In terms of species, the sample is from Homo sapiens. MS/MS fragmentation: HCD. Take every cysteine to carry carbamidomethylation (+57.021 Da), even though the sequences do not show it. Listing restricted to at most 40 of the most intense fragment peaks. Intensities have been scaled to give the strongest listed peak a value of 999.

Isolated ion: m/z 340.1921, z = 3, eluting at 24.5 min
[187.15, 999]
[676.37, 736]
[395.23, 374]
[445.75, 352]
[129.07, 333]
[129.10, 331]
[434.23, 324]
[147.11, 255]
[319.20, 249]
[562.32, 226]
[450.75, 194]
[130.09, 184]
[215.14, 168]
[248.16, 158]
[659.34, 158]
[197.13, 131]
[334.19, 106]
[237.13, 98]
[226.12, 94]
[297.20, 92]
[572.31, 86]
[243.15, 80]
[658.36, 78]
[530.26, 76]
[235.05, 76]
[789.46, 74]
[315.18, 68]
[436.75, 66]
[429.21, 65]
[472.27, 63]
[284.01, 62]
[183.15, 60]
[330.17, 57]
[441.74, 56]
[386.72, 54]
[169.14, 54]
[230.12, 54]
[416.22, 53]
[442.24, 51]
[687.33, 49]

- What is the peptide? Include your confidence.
  GATLNKDATK
Match probability: 99%

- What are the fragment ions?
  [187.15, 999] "TL-CO internal"
[676.37, 736] "y6"
[395.23, 374] "y7^2"
[445.75, 352] "y8^2"
[129.07, 333] "b2"
[129.10, 331] "y1-H2O"
[434.23, 324] "y4"
[147.11, 255] "y1"
[319.20, 249] "y3"
[562.32, 226] "y5"
[450.75, 194] "?"
[130.09, 184] "y1-NH3"
[215.14, 168] "TL internal"
[248.16, 158] "y2"
[659.34, 158] "y6-NH3"
[197.13, 131] "TL-H2O internal"
[334.19, 106] "prec-H2O^3"
[237.13, 98] "?"
[226.12, 94] "?"
[297.20, 92] "?"
[572.31, 86] "?"
[243.15, 80] "NK internal"
[658.36, 78] "y6-H2O"
[530.26, 76] "?"
[235.05, 76] "?"
[789.46, 74] "y7"
[315.18, 68] "?"
[436.75, 66] "y8-H2O^2"
[429.21, 65] "NKDA internal"
[472.27, 63] "y9-H2O^2"
[284.01, 62] "?"
[183.15, 60] "?"
[330.17, 57] "y6-NH3^2"
[441.74, 56] "?"
[386.72, 54] "y7-NH3^2"
[169.14, 54] "?"
[230.12, 54] "b3"
[416.22, 53] "y4-H2O"
[442.24, 51] "?"
[687.33, 49] "?"